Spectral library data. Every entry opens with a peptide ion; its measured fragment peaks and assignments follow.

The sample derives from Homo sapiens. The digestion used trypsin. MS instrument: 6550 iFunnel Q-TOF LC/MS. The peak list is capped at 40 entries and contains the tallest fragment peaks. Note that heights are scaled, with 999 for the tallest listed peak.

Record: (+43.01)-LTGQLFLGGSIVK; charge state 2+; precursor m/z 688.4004
```
(102.055 | 284)
(141.100 | 288)
(147.111 | 281) y(1)
(157.097 | 760) b(1)
(170.097 | 347)
(184.068 | 462)
(199.105 | 484)
(216.097 | 463)
(269.124 | 378)
(297.154 | 291) b(3)-H2O
(301.110 | 316)
(301.186 | 325)
(340.162 | 389)
(348.141 | 319)
(359.264 | 472) y(3)
(400.218 | 383) int. TGQL
(404.137 | 341)
(425.213 | 438) b(4)-H2O
(433.209 | 303)
(504.586 | 583)
(513.286 | 458)
(556.304 | 893) b(5)
(560.336 | 999) y(6)
(583.818 | 380)
(594.843 | 321)
(613.320 | 504)
(630.551 | 295)
(657.888 | 402)
(660.378 | 363)
(665.352 | 425)
(671.853 | 394)
(673.427 | 446) y(7)
(751.211 | 352)
(770.186 | 505)
(820.488 | 523) y(8)
(860.454 | 309)
(883.291 | 345)
(901.450 | 278)
(933.581 | 677) y(9)
(1219.694 | 281) y(12)
```
Estimated confidence: 85%